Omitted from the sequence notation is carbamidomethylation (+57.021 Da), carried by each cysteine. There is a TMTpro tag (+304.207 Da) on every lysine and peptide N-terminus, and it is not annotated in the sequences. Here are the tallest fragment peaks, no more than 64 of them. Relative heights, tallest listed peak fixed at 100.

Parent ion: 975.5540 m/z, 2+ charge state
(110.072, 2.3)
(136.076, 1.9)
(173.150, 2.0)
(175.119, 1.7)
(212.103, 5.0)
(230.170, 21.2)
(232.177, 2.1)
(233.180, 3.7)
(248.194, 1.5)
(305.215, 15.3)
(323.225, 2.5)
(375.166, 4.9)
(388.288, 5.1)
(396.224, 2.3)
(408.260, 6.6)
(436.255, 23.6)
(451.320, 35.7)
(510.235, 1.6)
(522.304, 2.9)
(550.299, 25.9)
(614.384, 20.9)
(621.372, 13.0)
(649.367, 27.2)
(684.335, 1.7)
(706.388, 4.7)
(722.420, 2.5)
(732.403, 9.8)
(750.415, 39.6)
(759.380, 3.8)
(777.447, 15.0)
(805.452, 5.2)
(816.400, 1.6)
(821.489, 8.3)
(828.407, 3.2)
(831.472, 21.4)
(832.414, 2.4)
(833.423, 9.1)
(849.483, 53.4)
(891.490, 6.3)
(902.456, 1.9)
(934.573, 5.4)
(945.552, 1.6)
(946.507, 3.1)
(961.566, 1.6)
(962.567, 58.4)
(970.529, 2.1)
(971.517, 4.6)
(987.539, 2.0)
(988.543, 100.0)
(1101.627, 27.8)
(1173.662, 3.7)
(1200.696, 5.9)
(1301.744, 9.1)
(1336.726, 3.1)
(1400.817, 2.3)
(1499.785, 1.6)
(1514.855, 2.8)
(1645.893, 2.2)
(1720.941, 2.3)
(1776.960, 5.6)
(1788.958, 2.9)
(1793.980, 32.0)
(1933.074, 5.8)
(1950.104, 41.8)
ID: MNVTVLPNYYK - high, 99%
Modified residues: only the fixed ones
Formula: C78[13C]14H146N16[15N]4O23S
Theoretical neutral mass: 1949.0942 Da
Mass error: -0.4 ppm
Intensity explained: 81%
Bonds covered: 10 of 10
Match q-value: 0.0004
Protein match: Leucine-rich PPR motif-containing protein, mitochondrial (LRPPRC, A0A9F2NB06)
Position in protein: 612-622
Neutral mass: 1949.093 Da
Order taken from the database: none
Fragment ions:
451.320	y1
614.384	y2
777.447	y3
891.490	y4
988.543	y5
1101.627	y6
1200.696	y7
1301.744	y8
1400.817	y9
1514.855	y10
436.255	b1
550.299	b2
649.367	b3
750.415	b4
849.483	b5
962.567	b6
1173.662	b8
1336.726	b9
1499.785	b10
971.517	y5-NH3
732.403	b4-H2O
831.472	b5-H2O
408.260	a1
522.304	a2
621.372	a3
722.420	a4
821.489	a5
934.573	a6
1950.104	parent
212.103	int. PN
375.166	int. PNY
136.076	Y immonium
305.215	cleaved tag

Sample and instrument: Sample origin: Python bivittatus. Conditions of this sample: material: heart ventricle tissue; mixed: pooled feeding timepoints (TMT multiplex). Protein digestion was performed with trypsin. Spectrometer: Q Exactive HF-X. Fragments with a clear isotope pattern were recalculated as singly charged ions.